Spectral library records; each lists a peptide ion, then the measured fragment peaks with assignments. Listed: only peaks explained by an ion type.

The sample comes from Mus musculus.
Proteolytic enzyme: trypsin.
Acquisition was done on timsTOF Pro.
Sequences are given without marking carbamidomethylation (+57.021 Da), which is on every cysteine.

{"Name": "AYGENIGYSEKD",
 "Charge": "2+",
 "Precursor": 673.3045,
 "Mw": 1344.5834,
 "mass_to_charge": [292.1310,350.1380,391.1790,478.2150,518.1850,630.2980,641.2760,648.3060,698.3000,811.3820,925.4240,1054.4700,1111.4919,1274.5540],
 "RelativeIntensity": [10,8,6,15,13,8,14,9,96,20,48,20,100,52],
 "ion": ["b3","internal YGE","y3","y4","b5-NH3","b6-H2O","y5","b6","y6","y7","y8","y9","y10","y11"]}
How sure: 99%

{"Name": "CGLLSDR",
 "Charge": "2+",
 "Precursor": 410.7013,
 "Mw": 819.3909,
 "mass_to_charge": [218.0610,273.1220,290.1460,303.1480,331.1430,359.1680,360.1530,377.1770,490.2610,585.3340,586.3210,603.3450,642.3540,643.3400,660.3660,820.4010],
 "RelativeIntensity": [2,2,2,5,11,1,6,39,95,3,2,59,2,4,100,1],
 "ion": ["b2","y2-NH3","y2","a3","b3","y3-H2O","y3-NH3","y3","y4","y5-H2O","y5-NH3","y5","y6-H2O","y6-NH3","y6","parent"]}
How sure: 99%